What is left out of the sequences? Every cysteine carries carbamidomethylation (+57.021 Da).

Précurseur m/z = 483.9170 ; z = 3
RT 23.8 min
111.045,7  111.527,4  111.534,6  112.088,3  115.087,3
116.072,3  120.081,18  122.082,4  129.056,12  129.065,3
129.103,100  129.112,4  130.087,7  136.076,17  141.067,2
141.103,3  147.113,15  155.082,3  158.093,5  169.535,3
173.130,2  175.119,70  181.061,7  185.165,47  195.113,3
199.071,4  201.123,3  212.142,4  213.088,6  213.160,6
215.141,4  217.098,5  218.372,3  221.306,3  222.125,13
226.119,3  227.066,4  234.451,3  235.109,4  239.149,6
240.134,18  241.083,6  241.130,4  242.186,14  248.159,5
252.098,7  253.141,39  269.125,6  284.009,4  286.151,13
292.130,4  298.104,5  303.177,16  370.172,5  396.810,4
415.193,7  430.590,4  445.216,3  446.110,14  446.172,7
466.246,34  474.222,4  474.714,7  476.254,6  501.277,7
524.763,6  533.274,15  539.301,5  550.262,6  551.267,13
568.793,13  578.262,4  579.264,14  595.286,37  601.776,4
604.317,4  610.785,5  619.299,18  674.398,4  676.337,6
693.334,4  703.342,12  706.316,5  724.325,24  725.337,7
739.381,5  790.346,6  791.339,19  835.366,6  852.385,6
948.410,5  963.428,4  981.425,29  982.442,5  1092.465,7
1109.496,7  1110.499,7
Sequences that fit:
1. VLKQEQEEYQR (99%)
Formula: C62H100N18O22
Monoisotopic mass: 1448.7260 Da
Precursor error: +2.2 ppm
Backbone bonds with an ion: 9 of 10
Protein match: Unconventional myosin-Id (MYO1D, O94832)
Stretches of unproven order: V1-L2
Fragment assignments:
ion	m/z
y1	175.119
a2	185.165
y4	595.286
y3	466.246
y7	981.425
y5	724.325
y9 2+	619.299
immonium Y	136.076
y2	303.177
y2-NH3	286.151
y8 iso1	1110.499
y8	1109.496
y8-NH3	1092.465
y6-NH3	835.366
b2	213.160
y6	852.385
y1-NH3	158.093
y9-NH3 2+	610.785
y5-H2O	706.316
y7-H2O	963.428
y4-NH3	578.262
immonium R	129.112
immonium R-NH3	112.088

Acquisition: The sample material stems from Homo sapiens. Precursors were fragmented using HCD.